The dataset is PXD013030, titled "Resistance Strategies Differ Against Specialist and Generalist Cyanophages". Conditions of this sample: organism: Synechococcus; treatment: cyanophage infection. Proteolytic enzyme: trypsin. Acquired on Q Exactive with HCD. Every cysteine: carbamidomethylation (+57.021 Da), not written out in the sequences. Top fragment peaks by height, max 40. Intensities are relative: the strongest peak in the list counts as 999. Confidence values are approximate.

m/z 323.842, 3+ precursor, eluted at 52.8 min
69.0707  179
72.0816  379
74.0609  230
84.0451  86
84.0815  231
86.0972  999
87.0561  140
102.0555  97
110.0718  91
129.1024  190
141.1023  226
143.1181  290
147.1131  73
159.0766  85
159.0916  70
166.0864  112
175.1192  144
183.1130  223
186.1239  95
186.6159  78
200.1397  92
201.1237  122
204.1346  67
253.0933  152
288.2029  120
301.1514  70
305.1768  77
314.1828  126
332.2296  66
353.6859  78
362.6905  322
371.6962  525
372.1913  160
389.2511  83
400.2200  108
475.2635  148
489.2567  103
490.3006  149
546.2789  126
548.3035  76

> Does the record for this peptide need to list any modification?
No, nothing to report.

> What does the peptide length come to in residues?
Residues: 8.

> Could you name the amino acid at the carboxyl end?
R = arginine.

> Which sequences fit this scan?
1. NIDHTTLR (secure, 99%)

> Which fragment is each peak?
imm. L/I (86.0972), y6^2+ (371.6962), y6-H2O^2+ (362.6905), imm. T (74.0609), DH internal (253.0933), y4 (490.3006), y1 (175.1192), a1 (87.0561), y5^2+ (314.1828), y2 (288.2029), y3-H2O^2+ (186.1239), a2 (200.1397), imm. H (110.0718), y3 (389.2511), y3-NH3^2+ (186.6159), y5-H2O^2+ (305.1768)

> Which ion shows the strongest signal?
That's imm. L/I at m/z 86.0972, in other words the immonium ion of leucine or isoleucine.

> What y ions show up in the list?
y1, y2, y3, y4, y5 and y6.